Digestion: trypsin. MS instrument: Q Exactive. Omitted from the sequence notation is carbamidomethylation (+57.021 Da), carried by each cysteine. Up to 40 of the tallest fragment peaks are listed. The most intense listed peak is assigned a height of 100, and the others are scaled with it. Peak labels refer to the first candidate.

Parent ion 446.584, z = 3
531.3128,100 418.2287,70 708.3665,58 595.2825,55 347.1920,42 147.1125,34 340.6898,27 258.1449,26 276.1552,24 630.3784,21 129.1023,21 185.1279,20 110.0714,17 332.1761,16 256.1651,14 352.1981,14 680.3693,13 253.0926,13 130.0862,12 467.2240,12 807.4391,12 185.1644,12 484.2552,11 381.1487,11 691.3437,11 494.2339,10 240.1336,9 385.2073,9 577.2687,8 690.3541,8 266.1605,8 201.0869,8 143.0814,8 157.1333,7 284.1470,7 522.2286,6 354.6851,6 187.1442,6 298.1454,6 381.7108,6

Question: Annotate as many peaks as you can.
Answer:
y1: 147.1125
y2: 276.1552
y3: 347.1920
y4: 418.2287
y5: 531.3128
y5²⁺: 266.1605
y6: 630.3784
b3: 352.1981
b4: 467.2240
b5: 595.2825
b5²⁺: 298.1454
b6: 708.3665
b6²⁺: 354.6851
b7: 807.4391
y1-H2O: 129.1023
y1-NH3: 130.0862
y2-H2O: 258.1449
b5-H2O: 577.2687
b6-H2O: 690.3541
b6-NH3: 691.3437
a2: 187.1442
a6: 680.3693
int AA: 143.0814
int LA-CO: 157.1333
int LA: 185.1279
int AE: 201.0869
int HD: 253.0926
int LAA: 256.1651
int HDQ: 381.1487
int LAAE: 385.2073
int LHDQ: 494.2339
imm. H: 110.0714

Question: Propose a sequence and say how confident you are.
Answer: TLHDQLVLAAEK, almost certain

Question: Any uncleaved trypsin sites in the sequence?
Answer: None were missed.

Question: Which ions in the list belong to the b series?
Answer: b3, b4, b5, b6 and b7.

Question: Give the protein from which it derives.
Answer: Angiotensinogen (Agt, P11859), residues 74 to 85.